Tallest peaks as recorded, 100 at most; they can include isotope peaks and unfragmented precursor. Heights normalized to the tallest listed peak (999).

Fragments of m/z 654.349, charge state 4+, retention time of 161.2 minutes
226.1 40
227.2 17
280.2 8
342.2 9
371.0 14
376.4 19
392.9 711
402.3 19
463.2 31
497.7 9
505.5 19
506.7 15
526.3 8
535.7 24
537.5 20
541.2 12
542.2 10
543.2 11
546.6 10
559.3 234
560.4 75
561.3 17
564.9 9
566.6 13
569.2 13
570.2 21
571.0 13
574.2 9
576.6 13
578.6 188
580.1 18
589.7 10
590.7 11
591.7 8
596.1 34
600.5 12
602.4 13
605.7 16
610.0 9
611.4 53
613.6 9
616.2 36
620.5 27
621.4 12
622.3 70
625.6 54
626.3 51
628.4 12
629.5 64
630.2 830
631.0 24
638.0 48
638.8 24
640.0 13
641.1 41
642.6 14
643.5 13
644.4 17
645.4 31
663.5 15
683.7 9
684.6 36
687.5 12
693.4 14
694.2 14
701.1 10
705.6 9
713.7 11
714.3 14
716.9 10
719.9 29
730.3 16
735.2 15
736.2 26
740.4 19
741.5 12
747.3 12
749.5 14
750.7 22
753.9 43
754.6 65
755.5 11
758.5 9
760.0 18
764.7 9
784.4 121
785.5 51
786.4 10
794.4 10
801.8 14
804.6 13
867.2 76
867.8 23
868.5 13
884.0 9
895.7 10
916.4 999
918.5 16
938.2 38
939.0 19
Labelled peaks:
| m/z | ion |
|---|---|
| 559.3 | y5 |
| 784.4 | y7 |
| 392.9 | y7²⁺ |
| 938.2 | y17²⁺ |
| 570.2 | b3 |
| 916.4 | b15²⁺ |
| 645.4 | y12-H3PO4²⁺ |
| 753.9 | b13-H3PO4²⁺ |
| 867.2 | b15-H3PO4²⁺ |
| 578.6 | b15-H3PO4³⁺ |
| 630.2 | precursor-H3PO4⁴⁺ |
| 560.4 | y5 iso1 |
| 785.5 | y7 iso1 |
Call: [TMT6plex]-IINLGPVHPGPLS[Phospho]PEPQPMGVR (confidence 99%)
Modifications: a TMT 6/10/11-plex tag on the N-terminus and phosphorylation on S13
Formula: C112[13C]4H190N30[15N]O33PS
Explained intensity: 67%
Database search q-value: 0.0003
From protein: Type 1 phosphatidylinositol 4,5-bisphosphate 4-phosphatase (Pip4p1, Q3TWL2)
Measured neutral mass: 2613.367 Da

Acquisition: Source organism: Mus musculus. Recorded for this sample: material: striatum; treatment: L-DOPA; extract: phosphopeptide enrichment (Fe-NTA). The proteins were cleaved with trypsin. Spectra were recorded on Orbitrap Fusion using CID fragmentation. Fragment m/z values are accurate only to about 0.5.